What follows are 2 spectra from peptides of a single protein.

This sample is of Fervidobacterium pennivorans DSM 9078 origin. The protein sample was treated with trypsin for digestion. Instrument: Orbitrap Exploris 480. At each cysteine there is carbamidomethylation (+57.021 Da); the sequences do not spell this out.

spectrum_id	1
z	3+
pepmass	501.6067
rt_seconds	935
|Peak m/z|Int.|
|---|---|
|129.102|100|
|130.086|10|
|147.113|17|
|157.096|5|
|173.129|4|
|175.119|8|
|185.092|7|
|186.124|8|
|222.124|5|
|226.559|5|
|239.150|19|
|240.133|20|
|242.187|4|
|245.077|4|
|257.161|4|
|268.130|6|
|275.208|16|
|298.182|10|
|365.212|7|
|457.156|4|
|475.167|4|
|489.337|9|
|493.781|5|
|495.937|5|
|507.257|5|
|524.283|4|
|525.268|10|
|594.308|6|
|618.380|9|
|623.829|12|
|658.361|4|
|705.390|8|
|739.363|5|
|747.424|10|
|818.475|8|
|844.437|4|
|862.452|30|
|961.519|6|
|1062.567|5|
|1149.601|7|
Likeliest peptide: QKPSTVDEETIKK
Estimated probability: 0.99
Lower-ranked matches: none in contention
Assignments: 129.102 y1-H2O | 130.086 y1-NH3 | 147.113 y1 | 157.096 int. PS-CO | 185.092 int. PS | 239.150 b2-H2O | 240.133 b2-NH3 | 242.187 int. IK | 245.077 int. DE | 257.161 b2 | 275.208 y2 | 365.212 y6-H2O++ | 475.167 int. DEET | 489.337 y4 | 524.283 b5-H2O | 525.268 b5-NH3 | 618.380 y5 | 623.829 y11++ | 739.363 b7-NH3 | 747.424 y6 | 844.437 y7-H2O | 862.452 y7 | 961.519 y8 | 1062.567 y9 | 1149.601 y10

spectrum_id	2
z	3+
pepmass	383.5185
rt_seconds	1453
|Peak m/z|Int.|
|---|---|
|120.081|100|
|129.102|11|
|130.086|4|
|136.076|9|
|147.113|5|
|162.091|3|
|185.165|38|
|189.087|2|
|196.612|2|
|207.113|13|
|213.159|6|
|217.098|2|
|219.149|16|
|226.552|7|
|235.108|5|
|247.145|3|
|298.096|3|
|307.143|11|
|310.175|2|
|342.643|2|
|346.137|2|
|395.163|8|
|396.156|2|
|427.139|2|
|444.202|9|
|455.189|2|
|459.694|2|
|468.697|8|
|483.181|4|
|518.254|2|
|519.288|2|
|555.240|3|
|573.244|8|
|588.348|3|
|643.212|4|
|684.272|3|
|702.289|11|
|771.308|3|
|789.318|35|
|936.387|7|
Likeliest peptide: LVFSEEHCK
Estimated probability: 0.99
Lower-ranked matches: none in contention
Assignments: 120.081 imm F | 129.102 y1-H2O | 130.086 y1-NH3 | 147.113 y1 | 185.165 a2 | 207.113 int. FS-CO | 213.159 b2 | 217.098 int. FS-H2O | 219.149 int. VF-CO | 235.108 int. FS | 247.145 int. VF | 298.096 int. HC | 307.143 y2 | 342.643 y5-H2O++ | 395.163 y6++ | 427.139 int. EHC | 444.202 y3 | 459.694 y7-H2O++ | 468.697 y7++ | 483.181 int. SEEH | 573.244 y4 | 684.272 y5-H2O | 702.289 y5 | 771.308 y6-H2O | 789.318 y6 | 936.387 y7

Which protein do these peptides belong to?
Uncharacterized protein (Ferpe_0597, H9UB34).

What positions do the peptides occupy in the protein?
QKPSTVDEETIKK (40-52), LVFSEEHCK (383-391).

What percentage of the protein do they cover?
Covered residues: 22/398 (6%).